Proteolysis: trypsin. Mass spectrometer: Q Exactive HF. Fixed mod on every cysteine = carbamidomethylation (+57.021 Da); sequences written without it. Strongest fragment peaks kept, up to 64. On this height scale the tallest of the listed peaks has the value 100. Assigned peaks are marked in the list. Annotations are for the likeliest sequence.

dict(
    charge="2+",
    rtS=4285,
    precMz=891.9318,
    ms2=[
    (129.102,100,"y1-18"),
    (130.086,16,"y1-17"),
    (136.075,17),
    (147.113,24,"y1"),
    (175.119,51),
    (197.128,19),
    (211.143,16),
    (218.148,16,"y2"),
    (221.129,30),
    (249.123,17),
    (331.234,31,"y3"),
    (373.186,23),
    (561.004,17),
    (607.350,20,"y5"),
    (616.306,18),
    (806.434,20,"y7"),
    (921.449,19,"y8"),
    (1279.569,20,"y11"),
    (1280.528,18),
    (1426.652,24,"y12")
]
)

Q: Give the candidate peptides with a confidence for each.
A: AALTFNDEDAQFELAK (confidence 99%)

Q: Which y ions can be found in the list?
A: y1, y2, y3, y5, y7, y8, y11 and y12.

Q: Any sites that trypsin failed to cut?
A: No, none.

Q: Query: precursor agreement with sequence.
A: Theoretical m/z = 891.9309, thus error = +1.0 ppm.